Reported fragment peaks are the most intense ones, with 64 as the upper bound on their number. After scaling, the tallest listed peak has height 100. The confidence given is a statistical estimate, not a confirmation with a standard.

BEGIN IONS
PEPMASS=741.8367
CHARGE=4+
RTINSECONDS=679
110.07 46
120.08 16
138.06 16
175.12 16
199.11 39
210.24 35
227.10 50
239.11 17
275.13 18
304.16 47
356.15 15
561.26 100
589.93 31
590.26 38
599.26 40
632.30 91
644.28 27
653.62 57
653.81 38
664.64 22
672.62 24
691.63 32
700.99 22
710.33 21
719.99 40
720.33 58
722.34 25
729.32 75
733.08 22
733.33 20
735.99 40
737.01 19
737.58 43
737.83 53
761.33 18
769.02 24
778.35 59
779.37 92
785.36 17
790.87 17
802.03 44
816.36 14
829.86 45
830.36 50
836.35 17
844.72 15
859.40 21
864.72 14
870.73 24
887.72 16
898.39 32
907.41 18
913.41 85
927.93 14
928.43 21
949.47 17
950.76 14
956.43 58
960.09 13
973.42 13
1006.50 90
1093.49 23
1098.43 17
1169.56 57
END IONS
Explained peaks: 175.12 y1 | 304.16 y2 | 561.26 y5 | 632.30 y6 | 779.37 y7 | 949.47 y9 | 1006.50 y10 | 1169.56 y11 | 653.81 y12++ | 722.34 y13++ | 790.87 y14++ | 859.40 y15++ | 927.93 y16++ | 664.64 y17+++ | 710.33 y18+++ | 913.41 y23+++ | 956.43 y24+++ | 227.10 b2 | 356.15 b3 | 836.35 b7 | 973.42 b8 | 761.33 b12++ | 829.86 b13++ | 898.39 b14++ | 599.26 b14+++ | 653.62 b15+++ | 672.62 b16+++ | 691.63 b17+++ | 1093.49 b18++ | 729.32 b18+++ | 778.35 b19+++ | 802.03 b20+++ | 844.72 b22+++ | 887.72 b23+++ | 199.11 a2 | 737.58 p-NH3++++ | 275.13 HH internal | 110.07 immonium H | 120.08 immonium F | 737.83 p-NH3++++ isotope | 830.36 b13++ isotope | 928.43 y16++ isotope
Match: PEEQQSHHHHHHHHYGGLFAGAEER (confidence 0.99)
Modifications: none | Elemental formula: C128H174N46O38 | Theoretical neutral mass: 2963.3097 Da | Precursor error: +2.7 ppm | Explained intensity: 76% | Cleavages seen: 20 of 24 | Protein's organism: Homo sapiens

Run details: The sample derives from Homo sapiens. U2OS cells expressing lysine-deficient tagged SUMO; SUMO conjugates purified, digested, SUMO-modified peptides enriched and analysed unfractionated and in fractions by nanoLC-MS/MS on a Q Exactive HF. Recorded for this sample: strain: U2OS; material: cells; method: Q Exactive HF. Acquired with HCD fragmentation.